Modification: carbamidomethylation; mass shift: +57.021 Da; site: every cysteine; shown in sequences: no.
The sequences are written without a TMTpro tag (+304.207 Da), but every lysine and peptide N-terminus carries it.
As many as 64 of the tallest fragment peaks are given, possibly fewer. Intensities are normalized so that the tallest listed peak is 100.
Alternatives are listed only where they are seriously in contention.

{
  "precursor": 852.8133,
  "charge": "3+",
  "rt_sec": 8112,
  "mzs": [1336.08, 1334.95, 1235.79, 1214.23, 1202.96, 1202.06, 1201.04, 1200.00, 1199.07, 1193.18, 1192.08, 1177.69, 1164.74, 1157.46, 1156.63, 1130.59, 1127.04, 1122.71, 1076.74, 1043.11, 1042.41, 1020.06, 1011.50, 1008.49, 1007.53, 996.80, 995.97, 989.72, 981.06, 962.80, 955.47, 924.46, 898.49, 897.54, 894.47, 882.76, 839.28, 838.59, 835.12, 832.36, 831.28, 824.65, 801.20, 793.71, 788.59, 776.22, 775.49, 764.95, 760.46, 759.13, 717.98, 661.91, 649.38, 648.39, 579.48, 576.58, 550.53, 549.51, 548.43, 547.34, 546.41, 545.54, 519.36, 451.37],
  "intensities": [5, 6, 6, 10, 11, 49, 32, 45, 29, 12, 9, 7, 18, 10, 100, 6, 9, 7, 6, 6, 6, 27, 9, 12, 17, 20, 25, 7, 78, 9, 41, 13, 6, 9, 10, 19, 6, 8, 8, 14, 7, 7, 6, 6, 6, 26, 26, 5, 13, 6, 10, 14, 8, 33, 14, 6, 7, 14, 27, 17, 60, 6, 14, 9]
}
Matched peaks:
m/z 648.39: y6
m/z 894.47: y8
m/z 1007.53: y9
m/z 1122.71: y10
m/z 1235.79: y11
m/z 576.58: b3
m/z 788.59: b5
m/z 661.91: b7(2+)
m/z 775.49: b9(2+)
m/z 832.36: b10(2+)
m/z 897.54: b11(2+)
m/z 955.47: b12(2+)
m/z 1156.63: b16(2+)
m/z 1192.08: b17(2+)
m/z 548.43: a3
m/z 519.36: y5 or b2
m/z 717.98: y17(3+) or b8(2+)
m/z 649.38: y6+i
m/z 1008.49: y9+i
Leading candidate: TIGVITKLDLMDEGTDAR
Probability: 0.99
Cleavages seen: 10 of 17
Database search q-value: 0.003
Observed mass: 2555.418 Da

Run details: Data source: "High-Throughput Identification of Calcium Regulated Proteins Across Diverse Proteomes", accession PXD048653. The material is from Homo sapiens. Experimental condition: strain: HEK293T; material: cell lysate, soluble fraction after heating; treatment: thermal gradient 42-62 °C (PISA). The peptides result from digestion with trypsin. These are CID spectra acquired on Orbitrap Eclipse. MS2 resolution: low (0.5 m/z tolerance).